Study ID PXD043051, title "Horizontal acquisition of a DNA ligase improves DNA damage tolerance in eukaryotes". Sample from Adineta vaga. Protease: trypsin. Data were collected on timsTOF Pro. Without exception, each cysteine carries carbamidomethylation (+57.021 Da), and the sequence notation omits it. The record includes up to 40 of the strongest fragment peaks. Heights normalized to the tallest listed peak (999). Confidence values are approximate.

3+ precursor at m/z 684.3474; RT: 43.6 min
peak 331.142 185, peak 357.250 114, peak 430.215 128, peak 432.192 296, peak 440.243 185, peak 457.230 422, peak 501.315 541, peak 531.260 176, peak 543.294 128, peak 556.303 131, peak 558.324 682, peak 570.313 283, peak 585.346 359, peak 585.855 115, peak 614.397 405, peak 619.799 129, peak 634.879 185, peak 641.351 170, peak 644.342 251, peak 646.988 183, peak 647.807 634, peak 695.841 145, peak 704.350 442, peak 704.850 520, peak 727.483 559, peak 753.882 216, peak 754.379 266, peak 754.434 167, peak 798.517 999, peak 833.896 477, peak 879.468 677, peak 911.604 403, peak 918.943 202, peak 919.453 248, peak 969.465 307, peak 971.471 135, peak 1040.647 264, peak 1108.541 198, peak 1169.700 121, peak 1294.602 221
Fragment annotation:
ion	m/z
y5+	558.32
y8+ +PSH	879.47
y8++	440.24
y10+ +ND	1108.54
y12+ +GE	1294.60
y12++	647.81
y13++ +I	704.35
y14++ +V	753.88
y15++ +C	833.90
y17++ +GI	918.94
y18++ +T	969.47
b6+	644.34
y13-NH3++	695.84
internal-GIC	331.14
internal-GICV	430.22
internal-TGIC	432.19
y13++ 13C	704.85
y14++ 13C	754.38
Peptide call: LTGICVIGENDPSHPNTVK (firm, 99%)
Modified residues: only the fixed ones; Formula: C87H143N25O30S; Monoisotopic mass: 2050.0153 Da; Matched intensity: 49%; Cleavages seen: 9 of 18; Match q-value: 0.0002; Observed mass: 2050.020 Da
Another precursor seems to contribute: VVEEIAIIPTKR (2+, m/z 684.42): b4+ 457.23, y4+ 501.32, b5+ 570.31, y5+ 614.40, b6+ 641.35, y6+ 727.48, b7+ 754.43, y7+ 798.52, y8+ 911.60, y9+ 1040.65